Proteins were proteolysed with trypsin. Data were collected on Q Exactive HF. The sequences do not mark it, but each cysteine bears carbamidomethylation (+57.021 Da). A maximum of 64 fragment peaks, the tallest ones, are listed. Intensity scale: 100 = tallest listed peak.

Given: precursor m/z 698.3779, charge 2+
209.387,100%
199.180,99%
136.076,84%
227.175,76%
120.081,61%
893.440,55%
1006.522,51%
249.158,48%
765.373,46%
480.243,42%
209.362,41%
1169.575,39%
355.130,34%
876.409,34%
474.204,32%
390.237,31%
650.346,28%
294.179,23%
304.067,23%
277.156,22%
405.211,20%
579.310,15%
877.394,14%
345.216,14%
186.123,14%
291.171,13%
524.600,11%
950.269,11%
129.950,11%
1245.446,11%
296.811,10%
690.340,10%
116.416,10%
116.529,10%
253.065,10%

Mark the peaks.
y(2) (294.179), y(4) (480.243), y(5) (579.310), y(6) (650.346), y(7) (765.373), y(8) (893.440), y(9) (1006.522), y(10) (1169.575), b(2) (227.175), b(3) (390.237), y(2)-NH3 (277.156), y(3)-H2O (405.211), y(8)-NH3 (876.409), a(2) (199.180), F immonium (120.081), Y immonium (136.076)

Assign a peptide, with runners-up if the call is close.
{"LLYLQDAVGEFK": "very high, 99%"}